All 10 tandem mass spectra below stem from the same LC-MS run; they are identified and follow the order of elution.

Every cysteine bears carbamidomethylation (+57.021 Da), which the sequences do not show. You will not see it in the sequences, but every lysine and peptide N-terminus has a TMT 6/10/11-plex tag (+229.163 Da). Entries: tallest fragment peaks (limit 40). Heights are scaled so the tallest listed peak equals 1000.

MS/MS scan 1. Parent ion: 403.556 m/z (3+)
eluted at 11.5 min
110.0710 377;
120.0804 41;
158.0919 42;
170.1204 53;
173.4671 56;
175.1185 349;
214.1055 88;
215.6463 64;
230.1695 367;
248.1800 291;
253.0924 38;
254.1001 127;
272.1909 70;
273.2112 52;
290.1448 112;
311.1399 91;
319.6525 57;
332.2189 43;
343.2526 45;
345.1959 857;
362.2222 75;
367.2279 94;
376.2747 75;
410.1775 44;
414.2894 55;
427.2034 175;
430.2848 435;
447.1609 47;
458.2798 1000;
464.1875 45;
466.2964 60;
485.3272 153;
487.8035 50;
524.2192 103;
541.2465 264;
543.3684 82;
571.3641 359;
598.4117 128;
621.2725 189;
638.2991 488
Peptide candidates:
1. DILPNHDR | very high
Order taken from the database: none
Fragment matches:
| m/z | ion |
|---|---|
| 458.2798 | b2 |
| 345.1959 | b1 |
| 638.2991 | y5 |
| 430.2848 | a2 |
| 110.0710 | imm H |
| 230.1695 | tag ion |
| 571.3641 | b3 |
| 175.1185 | y1 |
| 541.2465 | y4 |
| 621.2725 | y5-NH3 |
| 427.2034 | y3 |
| 290.1448 | y2 |
| 524.2192 | y4-NH3 |
| 311.1399 | y5-NH3^2+ |
| 214.1055 | y3^2+ |
| 543.3684 | a3 |
| 319.6525 | y5^2+ |
| 464.1875 | int(PNHD) |
| 410.1775 | y3-NH3 |
| 158.0919 | y1-NH3 |
| 253.0924 | int(HD) |

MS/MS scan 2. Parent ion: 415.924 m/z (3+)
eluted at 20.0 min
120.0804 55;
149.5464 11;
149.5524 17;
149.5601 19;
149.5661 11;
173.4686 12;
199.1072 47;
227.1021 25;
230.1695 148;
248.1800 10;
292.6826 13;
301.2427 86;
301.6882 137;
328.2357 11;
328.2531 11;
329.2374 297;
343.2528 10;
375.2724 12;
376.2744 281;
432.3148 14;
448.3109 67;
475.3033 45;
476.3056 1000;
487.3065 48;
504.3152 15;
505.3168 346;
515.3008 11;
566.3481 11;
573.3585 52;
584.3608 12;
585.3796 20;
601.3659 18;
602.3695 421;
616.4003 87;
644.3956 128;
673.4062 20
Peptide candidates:
1. VFPAPEK | very high
Order taken from the database: none
Fragment matches:
| m/z | ion |
|---|---|
| 476.3056 | b2 |
| 602.3695 | y3 |
| 505.3168 | y2 |
| 329.2374 | b1 |
| 376.2744 | y1 |
| 230.1695 | tag ion |
| 301.6882 | y3^2+ |
| 644.3956 | b4 |
| 616.4003 | a4 |
| 301.2427 | a1 |
| 448.3109 | a2 |
| 120.0804 | imm F |
| 573.3585 | b3 |
| 487.3065 | y2-H2O |
| 199.1072 | int(PE-CO) |
| 227.1021 | int(PE) |
| 673.4062 | y4 |
| 292.6826 | y3-H2O^2+ |
| 584.3608 | y3-H2O |

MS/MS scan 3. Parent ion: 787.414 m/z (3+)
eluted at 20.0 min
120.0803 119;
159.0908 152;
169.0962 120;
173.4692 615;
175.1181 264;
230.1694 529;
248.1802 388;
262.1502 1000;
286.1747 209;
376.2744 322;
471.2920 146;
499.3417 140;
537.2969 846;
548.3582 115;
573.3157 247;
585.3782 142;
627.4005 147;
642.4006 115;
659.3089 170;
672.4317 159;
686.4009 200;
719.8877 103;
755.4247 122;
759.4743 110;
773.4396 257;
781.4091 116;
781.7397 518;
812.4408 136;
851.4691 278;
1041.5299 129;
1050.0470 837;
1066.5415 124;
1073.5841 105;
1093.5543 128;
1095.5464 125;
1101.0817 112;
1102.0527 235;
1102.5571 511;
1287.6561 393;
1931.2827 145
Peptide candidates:
1. GNTALSWVNDGKPANDSR | high
Order taken from the database: G1-A4, W7-D10, G11-K12, P13-D16
Fragment matches:
| m/z | ion |
|---|---|
| 262.1502 | y2 |
| 537.2969 | y8^2+ |
| 1050.0470 | b16^2+ |
| 230.1694 | tag ion |
| 781.7397 | prec-NH3^3+ |
| 1287.6561 | b10 |
| 851.4691 | b12^2+ |
| 175.1181 | y1 |
| 773.4396 | b6 |
| 573.3157 | b4 |
| 286.1747 | int(TAL) |
| 686.4009 | b5 |
| 659.3089 | y6 |
| 159.0908 | imm W |
| 1041.5299 | b16-NH3^2+ |
| 1093.5543 | b17^2+ |
| 755.4247 | b6-H2O |
| 169.0962 | int(PA) |
| 781.4091 | prec-H2O^3+ |
| 1073.5841 | y8 |

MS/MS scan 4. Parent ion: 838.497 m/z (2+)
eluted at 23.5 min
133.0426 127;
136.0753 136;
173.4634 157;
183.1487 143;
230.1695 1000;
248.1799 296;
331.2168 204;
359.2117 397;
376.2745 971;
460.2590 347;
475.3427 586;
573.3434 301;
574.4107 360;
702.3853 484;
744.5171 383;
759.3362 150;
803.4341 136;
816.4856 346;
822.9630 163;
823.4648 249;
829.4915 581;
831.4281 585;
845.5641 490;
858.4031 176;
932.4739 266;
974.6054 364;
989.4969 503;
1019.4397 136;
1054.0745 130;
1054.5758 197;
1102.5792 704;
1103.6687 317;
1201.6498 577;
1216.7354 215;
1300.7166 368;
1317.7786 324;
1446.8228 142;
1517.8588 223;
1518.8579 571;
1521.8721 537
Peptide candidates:
1. ETLEETGLVVK | very high
Order taken from the database: none
Fragment matches:
| m/z | ion |
|---|---|
| 230.1695 | tag ion |
| 376.2745 | y1 |
| 1102.5792 | b8 |
| 475.3427 | y2 |
| 831.4281 | b5 |
| 829.4915 | prec-H2O^2+ |
| 1201.6498 | b9 |
| 989.4969 | b7 |
| 845.5641 | y6 |
| 702.3853 | b4 |
| 359.2117 | b1 |
| 744.5171 | y5 |
| 1300.7166 | b10 |
| 974.6054 | y7 |
| 574.4107 | y3 |
| 460.2590 | b2 |
| 1317.7786 | y10 |
| 573.3434 | b3 |
| 932.4739 | b6 |
| 1216.7354 | y9 |
| 331.2168 | a1 |
| 803.4341 | a5 |

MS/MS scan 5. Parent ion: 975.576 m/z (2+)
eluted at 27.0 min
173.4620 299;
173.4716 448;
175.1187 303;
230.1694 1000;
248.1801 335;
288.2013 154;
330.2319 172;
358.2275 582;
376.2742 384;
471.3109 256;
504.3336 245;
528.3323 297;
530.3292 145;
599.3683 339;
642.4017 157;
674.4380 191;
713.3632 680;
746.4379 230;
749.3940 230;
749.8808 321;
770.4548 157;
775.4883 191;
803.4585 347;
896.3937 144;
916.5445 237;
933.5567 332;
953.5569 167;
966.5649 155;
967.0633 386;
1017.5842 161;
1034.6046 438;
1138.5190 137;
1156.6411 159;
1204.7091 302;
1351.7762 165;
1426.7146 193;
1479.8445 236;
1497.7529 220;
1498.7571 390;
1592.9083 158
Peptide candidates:
1. QLGAFGITGTTGLQK | very high
Order taken from the database: G9-T10, G12-L13
Fragment matches:
| m/z | ion |
|---|---|
| 230.1694 | tag ion |
| 358.2275 | b1 |
| 1034.6046 | y8 |
| 967.0633 | prec-NH3^2+ |
| 376.2742 | y1 |
| 803.4585 | b6 |
| 599.3683 | b4 |
| 933.5567 | y7 |
| 1204.7091 | y10 |
| 528.3323 | b3 |
| 471.3109 | b2 |
| 504.3336 | y2 |
| 916.5445 | b7 |
| 1479.8445 | y13 |
| 746.4379 | b5 |
| 674.4380 | y4 |
| 775.4883 | y5 |
| 330.2319 | a1 |
| 1351.7762 | y11 |
| 1017.5842 | b8 |
| 1592.9083 | y14 |
| 966.5649 | prec-H2O^2+ |

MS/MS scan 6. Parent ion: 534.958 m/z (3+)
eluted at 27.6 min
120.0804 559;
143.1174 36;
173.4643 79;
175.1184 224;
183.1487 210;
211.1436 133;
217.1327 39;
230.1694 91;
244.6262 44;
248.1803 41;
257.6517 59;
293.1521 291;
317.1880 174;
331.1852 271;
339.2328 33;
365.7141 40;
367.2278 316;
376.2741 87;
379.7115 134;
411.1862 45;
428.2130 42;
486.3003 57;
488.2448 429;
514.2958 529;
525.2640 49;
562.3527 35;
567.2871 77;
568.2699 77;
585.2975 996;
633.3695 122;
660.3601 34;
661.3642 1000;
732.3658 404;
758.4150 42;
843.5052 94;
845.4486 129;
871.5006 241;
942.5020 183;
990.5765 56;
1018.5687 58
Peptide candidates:
1. HFFPLFPPTDR | very high
Order taken from the database: P8-D10
Fragment matches:
| m/z | ion |
|---|---|
| 661.3642 | b3 |
| 585.2975 | y5 |
| 120.0804 | imm F |
| 514.2958 | b2 |
| 488.2448 | y4 |
| 732.3658 | y6 |
| 367.2278 | b1 |
| 293.1521 | y5^2+ |
| 331.1852 | b3^2+ |
| 871.5006 | b5 |
| 175.1184 | y1 |
| 183.1487 | int(PL-CO) |
| 942.5020 | y8 |
| 379.7115 | b4^2+ |
| 211.1436 | int(PL) |
| 845.4486 | y7 |
| 633.3695 | a3 |
| 843.5052 | a5 |
| 230.1694 | tag ion |
| 568.2699 | y5-NH3 |
| 567.2871 | y5-H2O |
| 257.6517 | b2^2+ |
| 1018.5687 | b6 |
| 486.3003 | a2 |
| 990.5765 | a6 |
| 411.1862 | int(PPTD) |
| 244.6262 | y4^2+ |
| 758.4150 | b4 |
| 339.2328 | a1 |

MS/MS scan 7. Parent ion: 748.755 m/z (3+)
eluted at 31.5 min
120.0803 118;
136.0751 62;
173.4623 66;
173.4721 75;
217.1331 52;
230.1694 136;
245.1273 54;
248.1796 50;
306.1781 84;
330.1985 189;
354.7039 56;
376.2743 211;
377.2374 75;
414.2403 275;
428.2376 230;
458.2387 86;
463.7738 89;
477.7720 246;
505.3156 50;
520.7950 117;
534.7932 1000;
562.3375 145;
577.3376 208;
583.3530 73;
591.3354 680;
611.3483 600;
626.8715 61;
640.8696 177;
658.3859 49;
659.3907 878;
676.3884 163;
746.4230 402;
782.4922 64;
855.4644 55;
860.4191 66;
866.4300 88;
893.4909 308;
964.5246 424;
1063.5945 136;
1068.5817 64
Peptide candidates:
1. FPHPFVNLVAFSPGEK | very high
Order taken from the database: P2-H3
Fragment matches:
| m/z | ion |
|---|---|
| 534.7932 | b7^2+ |
| 659.3907 | y4 |
| 591.3354 | b8^2+ |
| 611.3483 | b3 |
| 964.5246 | y7 |
| 746.4230 | y5 |
| 893.4909 | y6 |
| 477.7720 | b6^2+ |
| 428.2376 | b5^2+ |
| 376.2743 | y1 |
| 330.1985 | y4^2+ |
| 640.8696 | b9^2+ |
| 676.3884 | b10^2+ |
| 562.3375 | y3 |
| 1063.5945 | y8 |
| 230.1694 | tag ion |
| 120.0803 | imm F |
| 458.2387 | int(PFVN) |
| 306.1781 | b3^2+ |
| 377.2374 | b1 |
| 583.3530 | a3 |
| 1068.5817 | b7 |
| 354.7039 | b4^2+ |
| 855.4644 | b5 |
| 245.1273 | int(PF) |
| 217.1331 | int(PF-CO) |
| 505.3156 | y2 |

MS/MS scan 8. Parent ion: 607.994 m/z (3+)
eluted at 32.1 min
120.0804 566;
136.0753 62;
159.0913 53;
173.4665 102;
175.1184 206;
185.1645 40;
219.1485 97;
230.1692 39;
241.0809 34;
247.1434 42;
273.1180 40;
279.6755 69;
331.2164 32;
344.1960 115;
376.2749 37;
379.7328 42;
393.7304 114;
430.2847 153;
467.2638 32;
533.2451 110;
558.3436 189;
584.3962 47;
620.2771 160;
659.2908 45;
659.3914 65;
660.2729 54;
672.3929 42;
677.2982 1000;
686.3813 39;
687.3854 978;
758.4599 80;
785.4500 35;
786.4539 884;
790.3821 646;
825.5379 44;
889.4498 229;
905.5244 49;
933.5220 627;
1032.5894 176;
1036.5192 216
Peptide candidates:
1. TVQEVFVLGSGWDR | very high
Order taken from the database: G11-D13
Fragment matches:
| m/z | ion |
|---|---|
| 677.2982 | y6 |
| 687.3854 | b4 |
| 786.4539 | b5 |
| 790.3821 | y7 |
| 933.5220 | b6 |
| 120.0804 | imm F |
| 889.4498 | y8 |
| 1036.5192 | y9 |
| 175.1184 | y1 |
| 558.3436 | b3 |
| 1032.5894 | b7 |
| 620.2771 | y5 |
| 430.2847 | b2 |
| 533.2451 | y4 |
| 219.1485 | int(VF-CO) |
| 758.4599 | a5 |
| 659.3914 | a4 |
| 660.2729 | y6-NH3 |
| 159.0913 | imm W |
| 905.5244 | a6 |
| 659.2908 | y6-H2O |
| 247.1434 | int(VF) |
| 273.1180 | y2-NH3 |
| 230.1692 | tag ion |
| 331.2164 | b1 |

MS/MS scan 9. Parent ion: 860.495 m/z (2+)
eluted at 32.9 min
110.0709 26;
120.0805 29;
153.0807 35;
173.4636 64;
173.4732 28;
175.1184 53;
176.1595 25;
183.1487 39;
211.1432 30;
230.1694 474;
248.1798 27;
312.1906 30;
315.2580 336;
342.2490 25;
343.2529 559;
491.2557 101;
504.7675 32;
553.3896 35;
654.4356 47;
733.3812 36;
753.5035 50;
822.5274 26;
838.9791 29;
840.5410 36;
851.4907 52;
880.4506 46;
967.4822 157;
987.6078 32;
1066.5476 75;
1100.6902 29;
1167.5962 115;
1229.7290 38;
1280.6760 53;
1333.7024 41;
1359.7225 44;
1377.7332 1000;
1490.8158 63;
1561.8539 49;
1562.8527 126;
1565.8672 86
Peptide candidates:
1. LPLTVSFLESGTAR | very high
Order taken from the database: S10-A13
Fragment matches:
| m/z | ion |
|---|---|
| 1377.7332 | y13 |
| 343.2529 | b1 |
| 230.1694 | tag ion |
| 315.2580 | a1 |
| 967.4822 | y9 |
| 1167.5962 | y11 |
| 491.2557 | y5 |
| 1066.5476 | y10 |
| 175.1184 | y1 |
| 1280.6760 | y12 |
| 851.4907 | prec-H2O^2+ |
| 753.5035 | b5 |
| 654.4356 | b4 |
| 880.4506 | y8 |
| 1359.7225 | y13-H2O |
| 183.1487 | int(PL-CO) |
| 1229.7290 | b9 |
| 840.5410 | b6 |
| 733.3812 | y7 |
| 553.3896 | b3 |
| 987.6078 | b7 |
| 211.1432 | int(PL) |
| 312.1906 | int(PLT) |
| 120.0805 | imm F |
| 1100.6902 | b8 |
| 822.5274 | b6-H2O |

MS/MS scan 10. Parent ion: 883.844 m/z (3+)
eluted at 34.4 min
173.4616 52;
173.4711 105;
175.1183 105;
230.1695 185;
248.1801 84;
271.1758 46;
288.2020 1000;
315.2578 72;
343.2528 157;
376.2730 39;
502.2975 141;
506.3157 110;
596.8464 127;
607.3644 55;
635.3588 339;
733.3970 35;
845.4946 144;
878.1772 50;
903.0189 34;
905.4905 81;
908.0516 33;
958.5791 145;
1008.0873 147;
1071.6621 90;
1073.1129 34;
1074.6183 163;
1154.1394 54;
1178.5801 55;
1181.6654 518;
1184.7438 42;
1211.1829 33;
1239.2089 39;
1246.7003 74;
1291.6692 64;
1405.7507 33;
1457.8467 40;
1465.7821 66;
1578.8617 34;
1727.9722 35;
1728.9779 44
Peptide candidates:
1. LYEPILILGTDKFADVDIR | very high
Order taken from the database: P4-I5, G9-D11, F13-D15, V16-D17
Fragment matches:
| m/z | ion |
|---|---|
| 288.2020 | y2 |
| 1181.6654 | b17^2+ |
| 635.3588 | b3 |
| 230.1695 | tag ion |
| 1074.6183 | b15^2+ |
| 343.2528 | b1 |
| 1008.0873 | y16^2+ |
| 958.5791 | b6 |
| 845.4946 | b5 |
| 502.2975 | y4 |
| 596.8464 | y8^2+ |
| 506.3157 | b2 |
| 175.1183 | y1 |
| 1071.6621 | b7 |
| 315.2578 | a1 |
| 1465.7821 | y11 |
| 607.3644 | a3 |
| 1154.1394 | y18^2+ |
| 878.1772 | prec-NH3^3+ |
| 271.1758 | y2-NH3 |
| 1184.7438 | b8 |
| 1457.8467 | b11 |
| 733.3970 | y11^2+ |
| 1578.8617 | y12 |
| 903.0189 | y14^2+ |
| 908.0516 | b12^2+ |

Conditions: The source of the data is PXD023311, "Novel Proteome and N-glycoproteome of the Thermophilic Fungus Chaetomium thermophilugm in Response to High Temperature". Species: Thermochaetoides thermophila. The sample: strain: CGMCC 3.17990; material: mycelium; medium: CCM medium; time: 3 days growth; temperature: 30, 50 and 55 °C mixed in one TMT set; fraction: 10. Enzyme: trypsin. Spectra were acquired by HCD fragmentation; the instrument was Q Exactive Plus.